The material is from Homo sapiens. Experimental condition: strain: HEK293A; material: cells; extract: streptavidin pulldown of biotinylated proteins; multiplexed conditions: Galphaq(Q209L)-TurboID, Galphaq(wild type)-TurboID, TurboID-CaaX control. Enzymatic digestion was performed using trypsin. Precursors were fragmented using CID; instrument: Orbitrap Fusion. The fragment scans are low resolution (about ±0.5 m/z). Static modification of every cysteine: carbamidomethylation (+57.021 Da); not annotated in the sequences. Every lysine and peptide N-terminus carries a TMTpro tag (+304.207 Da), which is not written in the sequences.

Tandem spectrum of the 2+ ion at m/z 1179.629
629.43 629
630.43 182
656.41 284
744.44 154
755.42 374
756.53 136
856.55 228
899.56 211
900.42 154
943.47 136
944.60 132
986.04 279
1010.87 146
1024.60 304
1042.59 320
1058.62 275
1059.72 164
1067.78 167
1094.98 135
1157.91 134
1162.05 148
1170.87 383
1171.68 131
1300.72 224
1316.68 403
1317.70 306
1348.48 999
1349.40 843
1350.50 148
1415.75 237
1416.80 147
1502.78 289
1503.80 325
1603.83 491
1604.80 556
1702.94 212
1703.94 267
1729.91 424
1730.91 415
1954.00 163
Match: TSYVTSVEENTVDVEILR (confidence 99%)
Modifications: only the fixed ones
Molecular formula: C96[13C]7H169N23[15N]2O37
Matched intensity: 70%
Backbone bonds with an ion: 10 of 17
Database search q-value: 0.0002
Protein: Desmocollin-2 (DSC2, Q02487)
Taxon: Homo sapiens
Neutral mass: 2357.243 Da
Residues the ladder does not order: T1-Y3, T11-V12, V14-R18
Marked peaks: 629.43: y5; 630.43: y5 isotope; 656.41: b3; 744.44: y6; 755.42: b4; 756.53: b4 isotope; 856.55: b5; 943.47: b6; 944.60: y8; 1024.60: b7-H2O; 1042.59: b7; 1058.62: y9; 1059.72: y9 isotope; 1170.87: p-H2O^2; 1171.68: b8; 1300.72: b9; 1316.68: y11; 1317.70: y11 isotope; 1415.75: y12; 1416.80: y12 isotope; 1502.78: y13; 1503.80: y13 isotope; 1603.83: y14; 1604.80: y14 isotope; 1702.94: y15; 1703.94: y15 isotope; 1729.91: b13; 1730.91: b13 isotope